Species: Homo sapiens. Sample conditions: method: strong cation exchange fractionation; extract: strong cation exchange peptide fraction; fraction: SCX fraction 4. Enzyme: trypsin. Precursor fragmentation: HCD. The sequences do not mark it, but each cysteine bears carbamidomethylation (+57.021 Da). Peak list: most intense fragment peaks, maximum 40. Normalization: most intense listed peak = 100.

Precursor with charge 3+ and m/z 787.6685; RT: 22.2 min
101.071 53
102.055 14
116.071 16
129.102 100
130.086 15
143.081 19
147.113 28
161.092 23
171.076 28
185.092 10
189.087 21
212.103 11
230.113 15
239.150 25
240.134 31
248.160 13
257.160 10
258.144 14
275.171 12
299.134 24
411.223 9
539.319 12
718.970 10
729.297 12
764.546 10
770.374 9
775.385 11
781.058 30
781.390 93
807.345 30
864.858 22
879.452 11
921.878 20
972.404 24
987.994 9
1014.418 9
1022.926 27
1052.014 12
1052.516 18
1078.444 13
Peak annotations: {"147.113": "y1 +K", "248.160": "y2 +T", "411.223": "y3 +Y", "539.319": "y4 +K", "729.297": "y11²⁺", "807.345": "y13²⁺ +GV", "864.858": "y14²⁺ +D", "921.878": "y15²⁺ +N", "972.404": "y16²⁺ +T", "1022.926": "y17²⁺ +T", "189.087": "b2 +ST", "129.102": "y1-H2O", "130.086": "y1-NH3", "116.071": "y2-NH3²⁺", "1014.418": "y17-NH3²⁺", "1078.444": "y18-NH3²⁺", "171.076": "b2-H2O", "299.134": "b3-H2O", "161.092": "a2", "101.071": "Q immonium"}
Hits:
* STQTTNDGVCQSMCHDKYTK	0.99
Mods: only the fixed ones
Calculated mass: 2359.9831 Da
Precursor mass error: +0.2 ppm
Matched intensity: 57%
Organism: Homo sapiens
Order taken from the database: S1-T2, G8-V9, C10-D16